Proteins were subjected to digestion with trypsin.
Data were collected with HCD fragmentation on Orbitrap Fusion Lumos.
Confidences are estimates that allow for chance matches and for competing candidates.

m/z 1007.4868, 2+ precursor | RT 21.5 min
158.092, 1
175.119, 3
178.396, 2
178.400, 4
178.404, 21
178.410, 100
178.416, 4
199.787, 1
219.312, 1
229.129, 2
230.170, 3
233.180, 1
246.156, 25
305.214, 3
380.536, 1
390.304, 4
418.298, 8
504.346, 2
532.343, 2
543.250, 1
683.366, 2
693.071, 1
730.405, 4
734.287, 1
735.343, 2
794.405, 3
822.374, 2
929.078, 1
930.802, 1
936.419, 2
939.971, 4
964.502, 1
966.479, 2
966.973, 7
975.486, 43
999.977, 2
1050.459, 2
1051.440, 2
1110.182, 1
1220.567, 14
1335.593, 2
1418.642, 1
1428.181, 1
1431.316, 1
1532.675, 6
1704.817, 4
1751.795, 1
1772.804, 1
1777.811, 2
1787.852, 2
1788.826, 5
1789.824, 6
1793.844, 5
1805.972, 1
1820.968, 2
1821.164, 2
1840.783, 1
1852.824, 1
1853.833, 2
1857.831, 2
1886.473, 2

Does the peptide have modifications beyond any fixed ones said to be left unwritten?
Yes - a TMTpro tag on the N-terminus, oxidation on M3 and deamidation on N4.

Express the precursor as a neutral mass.
Taking the proton mass 1.00728 off the m/z and then multiplying by 2 gives 2012.959 Da.

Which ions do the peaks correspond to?
975.486 → p-64^2+
246.156 → y_2
1220.567 → y_12
418.298 → b_1
1532.675 → y_15-64
730.405 → b_4-64
1704.817 → b_14-64
390.304 → a_1
175.119 → y_1
305.214 → tag ion
794.405 → b_4
1050.459 → y_10
936.419 → y_9
822.374 → y_8
504.346 → a_2
532.343 → b_2
229.129 → y_2-17
735.343 → y_7
1335.593 → y_13
1751.795 → b_14-17
964.502 → b_6
158.092 → y_1-17

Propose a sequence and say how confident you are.
1. [+304.2071]-INM[+15.9949]N[+0.9840]GINNSSGMVDAR, probability 99%

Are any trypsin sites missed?
Missed sites: 0.

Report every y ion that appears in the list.
y1, y2, y7, y8, y9, y10, y12 and y13.

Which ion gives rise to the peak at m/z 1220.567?
Assignment for m/z 1220.567: y_12, i.e. the last 12 residues (GINNSSGMVDAR), charge 1+.

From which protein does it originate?
Ubiquitin-conjugating enzyme E2 variant 2 (UBE2V2, Q15819), residues 86 to 101.